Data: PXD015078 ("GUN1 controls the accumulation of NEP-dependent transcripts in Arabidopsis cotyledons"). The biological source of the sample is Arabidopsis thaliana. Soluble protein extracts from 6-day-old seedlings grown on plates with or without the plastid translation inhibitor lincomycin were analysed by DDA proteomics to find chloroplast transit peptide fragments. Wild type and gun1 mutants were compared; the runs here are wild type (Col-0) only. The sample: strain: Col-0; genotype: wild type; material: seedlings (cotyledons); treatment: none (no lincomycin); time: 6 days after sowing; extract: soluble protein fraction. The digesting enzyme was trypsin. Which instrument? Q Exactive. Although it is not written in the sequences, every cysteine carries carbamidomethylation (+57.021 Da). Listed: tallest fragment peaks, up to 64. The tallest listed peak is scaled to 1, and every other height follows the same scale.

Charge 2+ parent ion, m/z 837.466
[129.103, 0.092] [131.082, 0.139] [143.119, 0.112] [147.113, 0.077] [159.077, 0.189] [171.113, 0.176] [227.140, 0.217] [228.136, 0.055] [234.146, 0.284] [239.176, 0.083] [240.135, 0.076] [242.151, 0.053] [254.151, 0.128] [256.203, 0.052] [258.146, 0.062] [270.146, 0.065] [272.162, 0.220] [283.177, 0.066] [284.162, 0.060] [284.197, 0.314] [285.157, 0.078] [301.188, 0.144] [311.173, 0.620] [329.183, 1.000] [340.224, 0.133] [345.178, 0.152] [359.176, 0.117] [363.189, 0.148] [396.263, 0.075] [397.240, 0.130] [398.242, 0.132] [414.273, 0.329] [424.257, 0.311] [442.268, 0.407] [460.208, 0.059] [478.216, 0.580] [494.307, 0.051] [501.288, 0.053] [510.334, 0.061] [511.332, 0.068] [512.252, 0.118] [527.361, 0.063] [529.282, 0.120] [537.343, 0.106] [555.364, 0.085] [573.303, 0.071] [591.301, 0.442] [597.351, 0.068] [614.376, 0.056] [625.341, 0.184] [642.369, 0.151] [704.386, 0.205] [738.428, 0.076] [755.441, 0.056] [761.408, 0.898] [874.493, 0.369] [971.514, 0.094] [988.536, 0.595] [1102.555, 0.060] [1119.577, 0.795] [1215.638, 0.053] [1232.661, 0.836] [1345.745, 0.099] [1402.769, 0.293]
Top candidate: SAIGILMNLGLIDESK
Confidence: 0.99
Next best: none
PTMs: none
Elemental formula: C73H128N18O24S
Monoisotopic mass: 1672.9070 Da
Explained intensity: 82%
Residues whose order the peaks leave open: S1-A2
Peak assignments:
y1+ +K: 147.11
y2+ +S: 234.15
y3+ +E: 363.19
y4+ +D: 478.22
y5+ +I: 591.30
y6+ +L: 704.39
y7+ +G: 761.41
y8+ +L: 874.49
y9+ +N: 988.54
y10+ +M: 1119.58
y11+ +L: 1232.66
y12+ +I: 1345.75
y13+ +G: 1402.77
b2+ +SA: 159.08
b3+ +I: 272.16
b4+ +G: 329.18
b5+ +I: 442.27
y1-H2O+: 129.10
y3-H2O+: 345.18
y4-H2O+: 460.21
y9-NH3+: 971.51
y10-NH3+: 1102.56
y11-NH3+: 1215.64
b3-H2O+: 254.15
b4-H2O+: 311.17
b5-H2O+: 424.26
b6-H2O+: 537.34
a2+: 131.08
a4+: 301.19
a5+: 414.27
internal-IG-CO: 143.12
internal-IG: 171.11
internal-NL: 228.14
internal-AIG: 242.15
internal-IGI: 284.20
internal-NLG: 285.16
internal-LMN: 359.18
internal-NLGL: 398.24